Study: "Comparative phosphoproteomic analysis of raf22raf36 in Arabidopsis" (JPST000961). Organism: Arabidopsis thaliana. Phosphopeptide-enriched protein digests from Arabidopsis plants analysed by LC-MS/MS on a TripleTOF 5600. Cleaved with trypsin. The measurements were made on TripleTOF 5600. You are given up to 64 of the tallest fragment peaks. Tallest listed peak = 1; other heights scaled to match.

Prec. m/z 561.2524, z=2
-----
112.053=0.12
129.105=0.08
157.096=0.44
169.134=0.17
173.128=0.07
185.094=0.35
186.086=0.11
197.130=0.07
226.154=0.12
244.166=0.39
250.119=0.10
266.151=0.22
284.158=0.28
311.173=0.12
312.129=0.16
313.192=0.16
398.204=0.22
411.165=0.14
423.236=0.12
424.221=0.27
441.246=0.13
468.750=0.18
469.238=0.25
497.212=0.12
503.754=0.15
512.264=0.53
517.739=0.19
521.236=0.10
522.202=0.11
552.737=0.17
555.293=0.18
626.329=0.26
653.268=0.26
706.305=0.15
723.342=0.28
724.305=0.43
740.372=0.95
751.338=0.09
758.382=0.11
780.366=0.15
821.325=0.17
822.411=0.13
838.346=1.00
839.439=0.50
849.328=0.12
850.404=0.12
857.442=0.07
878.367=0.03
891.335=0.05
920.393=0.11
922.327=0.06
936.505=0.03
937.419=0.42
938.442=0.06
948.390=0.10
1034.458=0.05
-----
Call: SPVNANQS(ph)PK
Posterior probability: 0.99
PTMs: phosphorylation on S8 | Error: -1.0 ppm | Bonds covered: 7 of 9 | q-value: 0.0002
Peak identities:
157.10	a(2)
169.13	int(PV-CO)
185.09	b(2)
186.09	int(NA)
197.13	int(PV)
226.15	y(2)-H2O
244.17	y(2)
266.15	b(3)-H2O
284.16	b(3)
311.17	int(PVN)
313.19	y(3)-H3PO4
398.20	b(4)
411.17	y(3)
441.25	y(4)-H3PO4
468.75	y(9)-H3PO4^2
469.24	b(5)
512.26	prec-H3PO4^2
517.74	y(9)^2
522.20	y(4)-NH3
552.74	prec-NH3^2
555.29	y(5)-H3PO4
626.33	y(6)-H3PO4
653.27	y(5)
706.31	y(6)-H2O
724.31	y(6)
740.37	y(7)-H3PO4
780.37	b(8)-H3PO4
821.33	y(7)-NH3
838.35	y(7)
839.44	y(8)-H3PO4
920.39	y(8)-NH3
936.51	y(9)-H3PO4
937.42	y(8)
1034.46	y(9)